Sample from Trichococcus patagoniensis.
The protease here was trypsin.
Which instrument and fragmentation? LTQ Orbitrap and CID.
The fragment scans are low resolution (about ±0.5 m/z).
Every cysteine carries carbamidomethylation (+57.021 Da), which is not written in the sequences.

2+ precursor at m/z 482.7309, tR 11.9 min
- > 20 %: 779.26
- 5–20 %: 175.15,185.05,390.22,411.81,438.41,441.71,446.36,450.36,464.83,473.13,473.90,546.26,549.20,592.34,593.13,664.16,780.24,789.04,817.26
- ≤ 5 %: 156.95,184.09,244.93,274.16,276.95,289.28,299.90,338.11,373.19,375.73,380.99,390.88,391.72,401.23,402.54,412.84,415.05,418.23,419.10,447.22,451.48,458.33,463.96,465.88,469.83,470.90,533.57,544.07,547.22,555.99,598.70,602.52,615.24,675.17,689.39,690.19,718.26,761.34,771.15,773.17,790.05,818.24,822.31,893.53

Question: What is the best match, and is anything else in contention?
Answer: AAFEGAENR (secure, 99%)

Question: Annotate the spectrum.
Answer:
* 175.15 = y1
* 289.28 = y2
* 338.11 = y6^2+
* 411.81 = y7^2+
* 418.23 = y3
* 546.26 = y5
* 822.31 = y7

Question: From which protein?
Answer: Zinc transport system substrate-binding protein (C8U37_1051, A0A2T5IMP8), residues 204 to 212.

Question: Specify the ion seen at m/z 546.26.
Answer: The identity of the m/z 546.26 peak is y5: the last 5 residues (GAENR), charge 1+.

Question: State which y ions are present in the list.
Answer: y1, y2, y3, y5, y6 and y7.